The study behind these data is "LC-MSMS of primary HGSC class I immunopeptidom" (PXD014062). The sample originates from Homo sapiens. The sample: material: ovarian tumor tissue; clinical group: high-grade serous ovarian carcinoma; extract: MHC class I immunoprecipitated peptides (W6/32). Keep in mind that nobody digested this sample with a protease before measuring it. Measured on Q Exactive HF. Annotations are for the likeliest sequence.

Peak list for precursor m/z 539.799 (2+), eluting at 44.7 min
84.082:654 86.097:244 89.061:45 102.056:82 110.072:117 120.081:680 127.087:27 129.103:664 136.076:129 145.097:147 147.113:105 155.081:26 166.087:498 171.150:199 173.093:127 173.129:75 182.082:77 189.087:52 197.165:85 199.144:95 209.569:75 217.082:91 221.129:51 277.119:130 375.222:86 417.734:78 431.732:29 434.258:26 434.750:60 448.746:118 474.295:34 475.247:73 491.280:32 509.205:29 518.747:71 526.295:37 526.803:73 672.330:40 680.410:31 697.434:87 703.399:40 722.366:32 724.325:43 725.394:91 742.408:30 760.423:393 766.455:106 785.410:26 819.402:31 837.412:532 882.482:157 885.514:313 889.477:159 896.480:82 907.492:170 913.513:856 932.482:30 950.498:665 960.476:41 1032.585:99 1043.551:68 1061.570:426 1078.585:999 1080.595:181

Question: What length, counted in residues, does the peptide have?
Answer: 9 residues.

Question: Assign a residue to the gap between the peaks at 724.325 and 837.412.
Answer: gap=113.087; residue=leucine or isoleucine (L/I); residue mass=113.084

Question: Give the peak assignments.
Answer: 1078.585 = precursor | 913.513 = b8 | 120.081 = F immonium | 950.498 = y8 | 84.082 = K-17 immonium | 837.412 = y7 | 166.087 = y1 | 885.514 = a8 | 86.097 = L/I immonium | 277.119 = y2-18 | 448.746 = b8-17^2 | 766.455 = b7-18 | 697.434 = b6 | 896.480 = b8-17 | 102.056 = E immonium | 724.325 = y6 | 819.402 = y7-18 | 680.410 = b6-17 | 932.482 = y8-18

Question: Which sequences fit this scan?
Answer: KLIRGESEF [confident, 99%]